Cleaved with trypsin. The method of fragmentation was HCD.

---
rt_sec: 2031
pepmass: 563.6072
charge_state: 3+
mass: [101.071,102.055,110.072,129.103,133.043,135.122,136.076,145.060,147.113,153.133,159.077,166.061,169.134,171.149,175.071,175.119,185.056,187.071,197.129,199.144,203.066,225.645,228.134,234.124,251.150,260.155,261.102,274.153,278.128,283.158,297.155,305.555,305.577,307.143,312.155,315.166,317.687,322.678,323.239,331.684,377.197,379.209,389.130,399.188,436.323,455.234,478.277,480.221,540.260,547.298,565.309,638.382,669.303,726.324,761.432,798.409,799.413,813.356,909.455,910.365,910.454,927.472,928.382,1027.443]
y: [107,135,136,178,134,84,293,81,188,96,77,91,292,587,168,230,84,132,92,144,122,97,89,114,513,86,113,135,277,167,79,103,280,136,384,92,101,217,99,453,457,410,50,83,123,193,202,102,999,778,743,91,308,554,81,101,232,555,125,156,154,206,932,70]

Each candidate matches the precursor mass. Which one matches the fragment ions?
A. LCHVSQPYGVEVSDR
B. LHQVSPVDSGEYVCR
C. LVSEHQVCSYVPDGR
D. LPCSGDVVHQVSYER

B. Matched b and y ions: 2 for A, 16 for B, 1 for C and 1 for D.

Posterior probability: 0.99
What each peak is:
- y(1)+ +R, 175.119
- y(2)+ +C, 278.128
- y(3)+ +V, 377.197
- y(4)+ +Y, 540.260
- y(5)+ +E, 669.303
- y(6)+ +G, 726.324
- y(7)+ +S, 813.356
- y(8)+ +D, 928.382
- y(9)+ +V, 1027.443
- b(2)+ +LH, 251.150
- b(3)+ +Q, 379.209
- b(4)+ +V, 478.277
- b(5)+ +S, 565.309
- b(5)++, 283.158
- b(6)++ +P, 331.684
- b(7)+ +V, 761.432
- y(2)-NH3+, 261.102
- y(8)-H2O+, 910.365
- b(5)-H2O+, 547.298
- b(5)-H2O++, 274.153
- b(6)-H2O++, 322.678
- internal SG, 145.060
- internal GE-CO, 159.077
- internal PV-CO, 169.134
- internal DS-CO, 175.071
- internal DS-H2O, 185.056
- internal GE, 187.071
- internal PV, 197.129
- internal DS, 203.066
- internal QV, 228.134
- internal QVS-H2O, 297.155
- internal PVD, 312.155
- internal QVS, 315.166
- internal DSGE, 389.130
- internal SPVD, 399.188
- imm. Q, 101.071
- imm. E, 102.055
- imm. H, 110.072
- imm. Y, 136.076